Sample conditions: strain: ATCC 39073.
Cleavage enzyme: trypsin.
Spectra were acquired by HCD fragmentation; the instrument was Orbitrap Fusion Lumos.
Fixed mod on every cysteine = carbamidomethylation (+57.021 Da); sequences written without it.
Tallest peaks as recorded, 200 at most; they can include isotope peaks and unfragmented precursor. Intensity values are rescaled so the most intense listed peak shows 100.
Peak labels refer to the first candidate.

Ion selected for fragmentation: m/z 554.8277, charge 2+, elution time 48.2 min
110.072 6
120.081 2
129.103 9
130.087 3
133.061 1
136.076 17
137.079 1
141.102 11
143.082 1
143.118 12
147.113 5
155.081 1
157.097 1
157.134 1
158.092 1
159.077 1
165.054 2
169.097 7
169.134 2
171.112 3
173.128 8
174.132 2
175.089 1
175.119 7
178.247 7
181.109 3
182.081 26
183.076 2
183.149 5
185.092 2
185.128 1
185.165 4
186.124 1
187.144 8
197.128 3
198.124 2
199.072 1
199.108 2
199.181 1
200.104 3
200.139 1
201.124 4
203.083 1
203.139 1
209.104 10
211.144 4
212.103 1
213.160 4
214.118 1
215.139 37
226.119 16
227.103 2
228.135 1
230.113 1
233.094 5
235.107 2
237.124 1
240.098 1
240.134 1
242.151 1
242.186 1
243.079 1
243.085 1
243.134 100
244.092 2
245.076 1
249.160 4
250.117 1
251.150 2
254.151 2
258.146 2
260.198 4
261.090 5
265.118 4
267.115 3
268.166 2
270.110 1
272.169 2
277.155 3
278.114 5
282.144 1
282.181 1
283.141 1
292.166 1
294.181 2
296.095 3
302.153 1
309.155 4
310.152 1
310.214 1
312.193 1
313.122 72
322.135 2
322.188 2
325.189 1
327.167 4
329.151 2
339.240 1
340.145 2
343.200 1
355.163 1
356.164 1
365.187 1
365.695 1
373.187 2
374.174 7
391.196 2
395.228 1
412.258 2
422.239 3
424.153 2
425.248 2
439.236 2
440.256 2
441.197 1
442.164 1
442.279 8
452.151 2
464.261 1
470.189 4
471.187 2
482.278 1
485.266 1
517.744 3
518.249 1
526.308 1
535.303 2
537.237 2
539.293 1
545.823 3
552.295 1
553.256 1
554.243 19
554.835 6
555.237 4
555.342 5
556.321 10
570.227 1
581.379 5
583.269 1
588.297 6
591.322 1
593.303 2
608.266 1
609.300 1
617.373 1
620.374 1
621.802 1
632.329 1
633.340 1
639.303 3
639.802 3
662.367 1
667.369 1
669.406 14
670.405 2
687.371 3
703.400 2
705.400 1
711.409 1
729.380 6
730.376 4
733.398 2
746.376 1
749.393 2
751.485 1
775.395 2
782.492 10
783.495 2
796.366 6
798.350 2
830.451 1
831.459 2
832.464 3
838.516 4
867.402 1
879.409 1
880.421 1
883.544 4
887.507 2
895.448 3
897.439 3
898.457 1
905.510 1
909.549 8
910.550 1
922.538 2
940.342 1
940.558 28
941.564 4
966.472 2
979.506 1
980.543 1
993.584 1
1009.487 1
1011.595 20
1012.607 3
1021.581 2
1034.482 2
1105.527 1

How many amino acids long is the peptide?
Length: 11 residues.

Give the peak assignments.
y1 = 175.119, y4 = 442.279, y6 = 669.406, y7 = 782.492, y8 = 883.544, y9 = 940.558, y10 = 1011.595, b2 = 169.097, b3 = 226.119, b4 = 327.167, b5 = 440.256, b7 = 667.369, y1-NH3 = 158.092, y4-NH3 = 425.248, y5-NH3 = 539.293, y9-H2O = 922.538, y10-H2O = 993.584, b4-H2O = 309.155, b5-H2O = 422.239, a2 = 141.102, a3 = 198.124, a5 = 412.258, precursor-H2O(2+) = 545.823, internal AGT-H2O = 212.103, internal AGT = 230.113, internal PGL = 268.166, internal LNP = 325.189, internal AGTL = 343.200, y6 iso1 = 670.405, y7 iso1 = 783.495, y9 iso1 = 941.564, y10 iso1 = 1012.607

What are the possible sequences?
* PAGTLLNPGLR | 99%

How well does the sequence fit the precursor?
With a calculated m/z of 554.8273, the error comes to +0.7 ppm.

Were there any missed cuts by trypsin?
No missed sites.

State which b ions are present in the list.
b2, b3, b4, b5 and b7.

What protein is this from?
Ribonucleoside-triphosphate reductase, anaerobic-like protein (Moth_1448, Q2RII1), residues 196 to 206 (not unique: other genes encoding it, 2).